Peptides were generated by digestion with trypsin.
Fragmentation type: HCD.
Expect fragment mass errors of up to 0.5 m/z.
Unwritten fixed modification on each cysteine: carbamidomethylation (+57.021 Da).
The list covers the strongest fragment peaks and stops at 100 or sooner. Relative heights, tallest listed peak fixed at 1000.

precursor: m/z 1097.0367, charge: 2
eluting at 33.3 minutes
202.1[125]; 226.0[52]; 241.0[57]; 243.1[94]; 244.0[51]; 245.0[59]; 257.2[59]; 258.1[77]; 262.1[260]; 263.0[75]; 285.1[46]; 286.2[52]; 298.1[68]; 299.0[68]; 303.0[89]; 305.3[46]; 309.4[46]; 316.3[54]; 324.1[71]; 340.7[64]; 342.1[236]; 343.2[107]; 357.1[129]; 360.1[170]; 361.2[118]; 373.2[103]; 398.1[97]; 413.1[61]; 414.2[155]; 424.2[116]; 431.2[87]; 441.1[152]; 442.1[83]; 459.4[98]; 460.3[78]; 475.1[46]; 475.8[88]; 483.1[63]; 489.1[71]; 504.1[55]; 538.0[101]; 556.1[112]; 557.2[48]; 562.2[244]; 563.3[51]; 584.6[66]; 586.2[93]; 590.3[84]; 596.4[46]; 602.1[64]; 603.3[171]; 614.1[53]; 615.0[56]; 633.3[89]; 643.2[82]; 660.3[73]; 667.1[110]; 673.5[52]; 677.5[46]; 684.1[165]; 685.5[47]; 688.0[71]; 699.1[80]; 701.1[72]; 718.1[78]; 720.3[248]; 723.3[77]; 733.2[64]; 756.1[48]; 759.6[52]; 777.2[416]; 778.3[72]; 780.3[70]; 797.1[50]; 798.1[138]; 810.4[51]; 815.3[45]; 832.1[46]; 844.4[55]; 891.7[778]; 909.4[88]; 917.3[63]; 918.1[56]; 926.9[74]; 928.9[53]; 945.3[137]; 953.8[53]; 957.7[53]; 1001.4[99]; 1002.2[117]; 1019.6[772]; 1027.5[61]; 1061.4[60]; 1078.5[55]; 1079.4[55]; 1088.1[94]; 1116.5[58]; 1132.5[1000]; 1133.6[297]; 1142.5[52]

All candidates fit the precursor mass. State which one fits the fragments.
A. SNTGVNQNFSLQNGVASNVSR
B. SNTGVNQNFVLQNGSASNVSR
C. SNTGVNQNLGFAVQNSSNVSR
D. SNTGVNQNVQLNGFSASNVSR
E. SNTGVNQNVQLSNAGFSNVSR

Option B.

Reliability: 99%
Fragment annotation:
| m/z | ion |
|---|---|
| 1132.5 | y_11 |
| 891.7 | y_9 |
| 1019.6 | y_10 |
| 777.2 | y_8 |
| 1133.6 | y_11 M+1 |
| 262.1 | y_2 |
| 720.3 | y_7 |
| 562.2 | y_5 |
| 342.1 | b_4-18 |
| 360.1 | b_4 |
| 684.1 | b_7-17 |
| 441.1 | b_5-18 |
| 798.1 | b_8-17 |
| 945.3 | b_9-17 |
| 202.1 | b_2 |
| 556.1 | b_6-17 |
| 1001.4 | y_10-18 |
| 459.4 | b_5 |
| 1088.1 | precursor-18^2+ |
| 303.0 | b_3 |
| 633.3 | y_6 |
| 431.2 | a_5 |
| 778.3 | y_8 M+1 |
| 1061.4 | b_10 |
| 286.2 | b_3-17 |
| 563.3 | y_5 M+1 |
| 557.2 | b_6-17 M+1 |
| 285.1 | b_3-18 |
| 475.1 | y_4 |
| 815.3 | b_8 |